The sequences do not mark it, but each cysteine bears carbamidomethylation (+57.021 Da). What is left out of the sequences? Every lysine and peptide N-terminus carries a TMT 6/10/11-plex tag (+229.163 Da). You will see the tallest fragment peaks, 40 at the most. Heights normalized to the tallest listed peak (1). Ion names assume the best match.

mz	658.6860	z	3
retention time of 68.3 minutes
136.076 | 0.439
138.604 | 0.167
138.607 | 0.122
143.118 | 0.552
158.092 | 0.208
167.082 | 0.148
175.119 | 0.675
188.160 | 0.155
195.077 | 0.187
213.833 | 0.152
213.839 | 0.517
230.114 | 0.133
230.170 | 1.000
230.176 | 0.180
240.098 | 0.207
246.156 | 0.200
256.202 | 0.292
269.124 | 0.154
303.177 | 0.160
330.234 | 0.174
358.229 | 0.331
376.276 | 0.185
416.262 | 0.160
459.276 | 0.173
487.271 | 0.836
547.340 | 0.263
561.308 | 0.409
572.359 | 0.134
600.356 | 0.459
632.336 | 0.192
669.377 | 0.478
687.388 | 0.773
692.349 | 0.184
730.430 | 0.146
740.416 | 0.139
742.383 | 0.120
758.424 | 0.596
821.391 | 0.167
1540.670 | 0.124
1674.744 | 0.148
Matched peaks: y1 175.119, y2 303.177, y3 416.262, y5 632.336, b1 358.229, b2 487.271, b3 600.356, b4 687.388, b5 758.424, y1-NH3 158.092, y6-H2O 742.383, b4-H2O 669.377, b5-H2O 740.416, a1 330.234, a2 459.276, a3 572.359, a5 730.430, int. QT 230.114, cleaved tag 230.170
Ranked matches:
  QELSAVQQTQSELQR (high, 99%)
Bond coverage: 9 of 14; Protein: Aluminum tubes, isoform G (alt, Q960Y8); Location: 519-533; Species: Drosophila melanogaster; Observed mass: 1973.036 Da; Order not shown by the fragments: V6-Q10, S11-E12

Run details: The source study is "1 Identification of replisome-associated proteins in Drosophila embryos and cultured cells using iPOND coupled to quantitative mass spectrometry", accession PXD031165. The material is from Drosophila melanogaster. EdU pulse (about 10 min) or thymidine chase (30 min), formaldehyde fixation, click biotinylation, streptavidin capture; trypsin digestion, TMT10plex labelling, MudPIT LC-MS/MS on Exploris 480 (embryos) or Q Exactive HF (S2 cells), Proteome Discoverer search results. Experimental condition: material: whole embryos; time: 3-5 h after egg laying (post-MZT); extract: iPOND streptavidin pull-down of EdU-labelled nascent chromatin; multiplexed conditions: EdU pulse and thymidine chase replicates. The sample was digested using trypsin. Fragmentation = HCD.